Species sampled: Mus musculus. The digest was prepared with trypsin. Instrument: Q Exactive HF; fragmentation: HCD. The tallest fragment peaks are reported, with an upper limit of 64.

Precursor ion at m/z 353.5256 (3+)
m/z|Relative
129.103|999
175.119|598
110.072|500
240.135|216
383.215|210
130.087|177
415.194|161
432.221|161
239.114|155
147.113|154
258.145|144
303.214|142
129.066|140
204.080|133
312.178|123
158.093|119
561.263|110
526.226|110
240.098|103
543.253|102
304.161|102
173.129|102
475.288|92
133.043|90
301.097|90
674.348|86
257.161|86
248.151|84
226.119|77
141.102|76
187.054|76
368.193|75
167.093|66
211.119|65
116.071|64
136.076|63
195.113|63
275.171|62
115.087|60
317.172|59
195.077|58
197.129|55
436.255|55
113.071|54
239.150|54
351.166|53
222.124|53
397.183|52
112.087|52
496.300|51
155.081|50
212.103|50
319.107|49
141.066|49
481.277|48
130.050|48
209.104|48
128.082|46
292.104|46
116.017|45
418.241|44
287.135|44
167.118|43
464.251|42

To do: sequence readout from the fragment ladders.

Precursor m/z 353.5256 at 3+ works out to 1057.555 Da neutral mass.

From a start of water plus a proton (19.018), the y ions read from the C-terminal end:
y1 175.119: +156.101 = R
y2 304.161: +129.042 = E
y3 432.221: +128.060 = Q
y4 561.263: +129.042 = E
y5 674.348: +113.085 = L/I
Gap between the last y ion and the whole peptide (MH+): 384.21 = residues left unassigned

Reading, N- to C-terminus: [384.21]LEQER (unresolved stretches are given as masses). L stands for leucine or isoleucine, which have the same mass.

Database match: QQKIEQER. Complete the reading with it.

384.21: QQK, 384.212 by calculation
Calculated mass 1057.552 Da; observed 1057.555 Da.

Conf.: 95%
Peak assignments: [(112.087, "immonium R-NH3"), (158.093, "y1-NH3"), (175.119, "y1"), (239.114, "b2-H2O"), (240.098, "b2-NH3"), (287.135, "y2-NH3"), (304.161, "y2"), (368.193, "b3-NH3"), (415.194, "y3-NH3"), (432.221, "y3"), (481.277, "b4-NH3"), (543.253, "y4-H2O"), (561.263, "y4"), (674.348, "y5")]